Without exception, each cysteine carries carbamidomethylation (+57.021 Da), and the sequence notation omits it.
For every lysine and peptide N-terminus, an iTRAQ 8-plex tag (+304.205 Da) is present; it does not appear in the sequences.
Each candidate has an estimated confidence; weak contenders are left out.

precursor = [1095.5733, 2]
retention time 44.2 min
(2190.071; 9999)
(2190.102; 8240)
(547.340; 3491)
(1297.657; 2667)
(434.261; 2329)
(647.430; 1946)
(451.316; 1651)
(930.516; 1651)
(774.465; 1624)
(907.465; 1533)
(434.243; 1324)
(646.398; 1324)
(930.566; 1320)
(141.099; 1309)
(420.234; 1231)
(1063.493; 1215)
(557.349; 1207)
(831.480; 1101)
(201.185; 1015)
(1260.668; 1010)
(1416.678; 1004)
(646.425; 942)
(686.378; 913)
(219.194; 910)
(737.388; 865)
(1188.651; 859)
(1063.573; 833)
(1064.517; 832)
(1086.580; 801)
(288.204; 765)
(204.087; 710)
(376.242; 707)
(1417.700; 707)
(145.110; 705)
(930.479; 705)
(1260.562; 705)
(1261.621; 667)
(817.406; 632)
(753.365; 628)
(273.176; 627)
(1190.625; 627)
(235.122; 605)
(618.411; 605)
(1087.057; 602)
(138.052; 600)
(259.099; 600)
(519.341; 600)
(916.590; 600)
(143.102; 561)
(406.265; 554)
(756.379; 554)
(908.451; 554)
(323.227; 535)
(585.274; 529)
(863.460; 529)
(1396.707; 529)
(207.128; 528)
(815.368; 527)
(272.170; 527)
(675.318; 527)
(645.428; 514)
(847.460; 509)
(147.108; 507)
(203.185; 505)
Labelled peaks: y_2 = 272.170, a_1 = 406.265, b_1 = 434.261, a_2 = 519.341, b_2 = 547.340, y_5 = 557.349, a_3 = 618.411, b_3 = 646.398, y_6 = 686.378, b_4 = 774.465, b_5 = 831.480, y_8 = 930.516, b_6 = 930.566, prec-H2O^2 = 1086.580, prec-NH3^2 = 1087.057, b_9 = 1260.668
What it could be:
- EIVQGVSQDMLETALPR, 99%
Elemental formula: C87[13C]7H160N25[15N]O31S | Calculated mass: 2189.1669 Da | Bonds covered: 10 of 16 | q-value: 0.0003

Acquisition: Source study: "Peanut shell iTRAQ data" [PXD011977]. This sample is of Arachis hypogaea origin. Recorded for this sample: run type: fraction series; material: shell; extract: high-pH reversed-phase peptide fraction; itraq channels: mixed treatment conditions. Protease for the digest: trypsin. The peptides were measured on TripleTOF 5600.